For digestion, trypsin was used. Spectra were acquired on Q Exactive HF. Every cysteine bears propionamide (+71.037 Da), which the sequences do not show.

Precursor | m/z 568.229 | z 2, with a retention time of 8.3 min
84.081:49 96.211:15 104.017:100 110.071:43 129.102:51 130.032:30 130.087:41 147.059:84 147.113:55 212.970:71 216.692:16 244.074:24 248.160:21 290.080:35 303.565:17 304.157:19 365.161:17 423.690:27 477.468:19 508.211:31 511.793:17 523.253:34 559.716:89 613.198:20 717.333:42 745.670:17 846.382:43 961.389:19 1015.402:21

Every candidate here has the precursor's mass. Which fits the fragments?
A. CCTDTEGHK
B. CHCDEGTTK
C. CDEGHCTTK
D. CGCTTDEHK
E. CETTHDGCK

Candidate C.

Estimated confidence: very strong
Peak annotations:
  559.716 prec-NH3^2
  147.059 a1
  147.113 y1
  129.102 y1-H2O
  84.081 imm(K-NH3)
  846.382 y7
  110.071 imm(H)
  717.333 y6
  130.087 y1-NH3
  290.080 b2
  523.253 y4
  423.690 y7^2
  248.160 y2
  613.198 b5